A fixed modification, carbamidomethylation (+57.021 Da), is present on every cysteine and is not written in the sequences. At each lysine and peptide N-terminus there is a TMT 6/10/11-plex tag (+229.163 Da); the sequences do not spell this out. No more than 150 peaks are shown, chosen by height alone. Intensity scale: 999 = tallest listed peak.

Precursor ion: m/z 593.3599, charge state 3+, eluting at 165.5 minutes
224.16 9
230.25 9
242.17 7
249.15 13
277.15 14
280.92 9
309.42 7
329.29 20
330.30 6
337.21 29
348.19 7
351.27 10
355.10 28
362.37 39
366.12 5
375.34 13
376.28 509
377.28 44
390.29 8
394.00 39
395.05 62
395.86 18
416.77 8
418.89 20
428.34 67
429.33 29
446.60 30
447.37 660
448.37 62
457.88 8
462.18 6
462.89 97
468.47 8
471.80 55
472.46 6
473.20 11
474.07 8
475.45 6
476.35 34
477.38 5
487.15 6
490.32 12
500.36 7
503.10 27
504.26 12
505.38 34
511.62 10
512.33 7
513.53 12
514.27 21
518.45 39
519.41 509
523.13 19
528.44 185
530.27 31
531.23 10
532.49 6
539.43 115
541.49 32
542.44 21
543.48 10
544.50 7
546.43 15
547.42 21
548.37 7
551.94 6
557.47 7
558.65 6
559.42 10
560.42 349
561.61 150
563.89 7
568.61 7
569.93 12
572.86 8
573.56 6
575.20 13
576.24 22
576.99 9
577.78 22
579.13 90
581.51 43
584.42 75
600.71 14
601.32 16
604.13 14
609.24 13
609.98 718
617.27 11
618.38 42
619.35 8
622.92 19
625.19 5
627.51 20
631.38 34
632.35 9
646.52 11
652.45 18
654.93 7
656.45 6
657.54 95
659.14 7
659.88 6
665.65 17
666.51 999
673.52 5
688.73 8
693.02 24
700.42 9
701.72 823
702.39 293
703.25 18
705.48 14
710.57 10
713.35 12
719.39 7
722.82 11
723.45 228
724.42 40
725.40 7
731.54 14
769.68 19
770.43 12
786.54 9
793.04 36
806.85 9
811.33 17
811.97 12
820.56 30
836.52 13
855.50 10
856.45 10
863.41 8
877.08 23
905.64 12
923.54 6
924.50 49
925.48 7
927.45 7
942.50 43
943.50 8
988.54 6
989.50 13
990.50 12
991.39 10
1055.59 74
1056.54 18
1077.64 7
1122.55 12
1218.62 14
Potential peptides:
* VFPQPGSLYLAK, probability 99%
Chemical formula: C80[13C]8H138N16[15N]2O20
Calculated monoisotopic mass: 1777.0544 Da
Error: +2.0 ppm
Intensity explained: 72%
Bond coverage: 9 of 11
Source protein: Breast cancer type 2 susceptibility protein (BRCA2, P51587)
Taxon: Homo sapiens
Observed mass: 1777.058 Da
Annotation:
* 376.28 = y1
* 447.37 = y2
* 560.42 = y3
* 723.45 = y4
* 362.37 = y4²⁺
* 539.43 = y8²⁺
* 329.29 = b1
* 476.35 = b2
* 428.34 = b6²⁺
* 942.50 = b7
* 471.80 = b7²⁺
* 1055.59 = b8
* 528.44 = b8²⁺
* 609.98 = b9²⁺
* 666.51 = b10²⁺
* 701.72 = b11²⁺
* 924.50 = b7-H2O
* 519.41 = b8-H2O²⁺
* 657.54 = b10-H2O²⁺
* 693.02 = b11-H2O²⁺
* 377.28 = y1 isotope
* 477.38 = b2 isotope
* 561.61 = y3 isotope
* 724.42 = y4 isotope
* 925.48 = b7-H2O isotope
* 943.50 = b7 isotope
* 1056.54 = b8 isotope

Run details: This sample is of Homo sapiens origin. Conditions of this sample: run type: fraction series; strain: Jurkat; material: cells; health: T-cell acute lymphoblastic leukemia cell line; time: 4 hours; tmt channels: vehicle (DMSO) x3, ALV1 1 µM, ALV2 1 µM; fraction: 4. The protease used was trypsin. Instrument used: Orbitrap Fusion Lumos. Fragmentation used: CID. Fragment m/z values are accurate only to about 0.5.